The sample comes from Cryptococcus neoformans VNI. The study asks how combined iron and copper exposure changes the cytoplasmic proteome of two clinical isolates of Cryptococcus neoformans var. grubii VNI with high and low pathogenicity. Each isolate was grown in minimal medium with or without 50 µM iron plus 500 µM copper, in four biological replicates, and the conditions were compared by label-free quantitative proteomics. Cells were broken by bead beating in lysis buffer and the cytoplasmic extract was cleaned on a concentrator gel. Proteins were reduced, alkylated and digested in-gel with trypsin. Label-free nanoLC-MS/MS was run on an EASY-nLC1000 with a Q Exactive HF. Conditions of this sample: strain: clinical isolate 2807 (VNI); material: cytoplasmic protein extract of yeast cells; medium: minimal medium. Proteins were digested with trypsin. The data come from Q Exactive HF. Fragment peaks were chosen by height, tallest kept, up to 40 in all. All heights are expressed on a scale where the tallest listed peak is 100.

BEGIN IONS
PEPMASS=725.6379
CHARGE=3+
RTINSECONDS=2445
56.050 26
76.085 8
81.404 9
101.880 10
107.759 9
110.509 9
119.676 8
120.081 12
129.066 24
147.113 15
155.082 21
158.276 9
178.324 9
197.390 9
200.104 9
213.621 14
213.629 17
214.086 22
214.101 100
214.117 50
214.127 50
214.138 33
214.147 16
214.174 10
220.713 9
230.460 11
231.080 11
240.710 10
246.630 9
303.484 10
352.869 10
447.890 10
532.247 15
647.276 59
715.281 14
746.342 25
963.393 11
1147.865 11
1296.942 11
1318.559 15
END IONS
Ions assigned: 120.081: imm. F | 129.066: b2+ | 200.104: b3+ | 532.247: y4+ | 647.276: y5+ | 715.281: b13++ | 746.342: y6+ | 963.393: b9+
Peptide candidates:
1. AGADDKEEFM(+15.99)ATM(+15.99)VDENNR (prob. 90%)
PTMs: oxidation on M10 and oxidation on M13
Chemical formula: C86H135N25O37S2
Precursor error: +1.2 ppm
Explained intensity: 23%
Cleavages seen: 6 of 18
Organism: Cryptococcus neoformans
Neutral mass: 2173.892 Da
Order not fixed by the main ion series: A1-G2, D4-F9, M10-M13, E16-R19